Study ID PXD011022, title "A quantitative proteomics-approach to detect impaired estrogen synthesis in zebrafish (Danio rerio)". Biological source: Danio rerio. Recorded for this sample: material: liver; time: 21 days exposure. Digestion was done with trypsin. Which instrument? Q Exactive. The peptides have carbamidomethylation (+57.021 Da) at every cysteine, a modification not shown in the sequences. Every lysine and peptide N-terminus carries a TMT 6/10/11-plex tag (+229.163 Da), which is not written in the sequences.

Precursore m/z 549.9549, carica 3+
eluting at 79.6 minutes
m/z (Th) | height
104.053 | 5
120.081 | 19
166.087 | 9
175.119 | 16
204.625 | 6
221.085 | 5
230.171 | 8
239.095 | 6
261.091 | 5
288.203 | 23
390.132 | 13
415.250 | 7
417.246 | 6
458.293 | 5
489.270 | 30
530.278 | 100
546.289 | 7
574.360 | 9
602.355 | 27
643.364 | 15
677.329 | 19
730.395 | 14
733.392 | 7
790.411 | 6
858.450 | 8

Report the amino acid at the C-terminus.
Arginine, i.e. R.

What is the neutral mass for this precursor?
(m/z − 1.00728) × 3 = 1646.843 Da.

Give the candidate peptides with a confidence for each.
GQDLSQIMEEIR (99%)

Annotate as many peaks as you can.
175.119 [y1] | 288.203 [y2] | 417.246 [y3] | 546.289 [y4] | 677.329 [y5] | 790.411 [y6] | 415.250 [b2] | 530.278 [b3] | 643.364 [b4] | 730.395 [b5] | 858.450 [b6] | 261.091 [internal ME] | 390.132 [internal MEE] | 104.053 [imm. M] | 230.171 [whole tag]

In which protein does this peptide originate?
Keratin, type I cytoskeletal 18 (krt18, Q7ZTS4), residues 246 to 257 (shared; other genes: 1).